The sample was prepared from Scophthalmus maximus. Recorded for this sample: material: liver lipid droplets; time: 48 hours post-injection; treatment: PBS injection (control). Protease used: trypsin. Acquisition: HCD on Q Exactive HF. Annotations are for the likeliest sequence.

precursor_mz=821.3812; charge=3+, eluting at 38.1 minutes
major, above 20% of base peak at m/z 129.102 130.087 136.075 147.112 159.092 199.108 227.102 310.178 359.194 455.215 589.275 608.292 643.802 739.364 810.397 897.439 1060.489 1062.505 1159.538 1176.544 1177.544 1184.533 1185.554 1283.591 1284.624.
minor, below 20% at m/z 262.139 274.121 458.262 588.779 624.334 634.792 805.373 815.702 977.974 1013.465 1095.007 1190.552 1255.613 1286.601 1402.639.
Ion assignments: 147.112 = y_1 | 310.178 = y_2 | 624.334 = y_5 | 739.364 = y_6 | 810.397 = y_7 | 897.439 = y_8 | 1060.489 = y_9 | 1286.601 = y_11 | 643.802 = y_11++ | 608.292 = b_5 | 1062.505 = b_9 | 1176.544 = b_10 | 588.779 = b_10++ | 1402.639 = b_12 | 129.102 = y_1-H2O | 130.087 = y_1-NH3 | 634.792 = y_11-H2O++ | 1159.538 = b_10-NH3 | 815.702 = precursor-NH3+++ | 199.108 = PE-CO internal | 227.102 = PE internal | 455.215 = PEID internal | 136.075 = imm Y | 159.092 = imm W | 1177.544 = b_10 isotope
Candidates:
1. GAWVH(+57.02)PEIDNPEYSADSNIYK | 55%
2. (+57.02)-GAWVHPEIDNPEYSADSNIYK | 5%
The site of the modification is ambiguous.